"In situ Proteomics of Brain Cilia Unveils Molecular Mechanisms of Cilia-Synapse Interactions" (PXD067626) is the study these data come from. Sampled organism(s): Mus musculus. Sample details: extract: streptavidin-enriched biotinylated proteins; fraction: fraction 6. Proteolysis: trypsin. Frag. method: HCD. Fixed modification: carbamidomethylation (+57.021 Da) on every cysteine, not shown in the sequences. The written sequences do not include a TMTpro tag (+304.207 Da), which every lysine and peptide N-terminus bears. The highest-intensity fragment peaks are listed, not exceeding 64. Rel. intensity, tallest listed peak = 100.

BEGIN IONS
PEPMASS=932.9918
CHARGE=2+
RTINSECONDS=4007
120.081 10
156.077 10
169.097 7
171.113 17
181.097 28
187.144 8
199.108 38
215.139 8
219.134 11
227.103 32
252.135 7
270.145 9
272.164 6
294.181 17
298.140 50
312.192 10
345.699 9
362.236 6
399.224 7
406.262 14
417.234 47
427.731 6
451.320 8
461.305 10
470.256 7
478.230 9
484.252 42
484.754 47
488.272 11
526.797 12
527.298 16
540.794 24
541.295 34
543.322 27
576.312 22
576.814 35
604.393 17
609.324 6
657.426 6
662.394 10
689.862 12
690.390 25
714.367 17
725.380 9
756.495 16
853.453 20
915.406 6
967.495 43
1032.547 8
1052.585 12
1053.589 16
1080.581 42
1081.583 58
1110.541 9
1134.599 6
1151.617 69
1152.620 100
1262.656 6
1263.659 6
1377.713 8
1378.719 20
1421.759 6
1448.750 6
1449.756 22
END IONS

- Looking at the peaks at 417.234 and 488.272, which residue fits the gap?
  It works out to 71.038, which fits alanine (A) (residue mass 71.037).

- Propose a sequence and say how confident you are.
  THFYNIAPEAPTLS - 99%

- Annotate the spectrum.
  1151.617 [b7+]; 298.140 [int APE]; 417.234 [y4+]; 967.495 [b5+]; 1080.581 [b6+]; 543.322 [b2+]; 690.390 [b3+]; 576.312 [b7++]; 853.453 [b4+]; 294.181 [int PTL-H2O]; 714.367 [y7+]; 406.262 [b1+]; 1052.585 [a6+]; 488.272 [y5+]; 219.134 [y2+]; 312.192 [int PTL]; 120.081 [imm. F]; 662.394 [a3+]; 270.145 [int APT]; 1377.713 [b9+]; 399.224 [y4-H2O+]; 470.256 [y5-H2O+]; 252.135 [int APT-H2O]; 609.324 [int PEAPTL]; 1134.599 [b7-NH3+]; 1448.750 [b10+]

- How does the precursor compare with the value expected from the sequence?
  The calculated value is m/z 932.9919, and the resulting error is -0.1 ppm.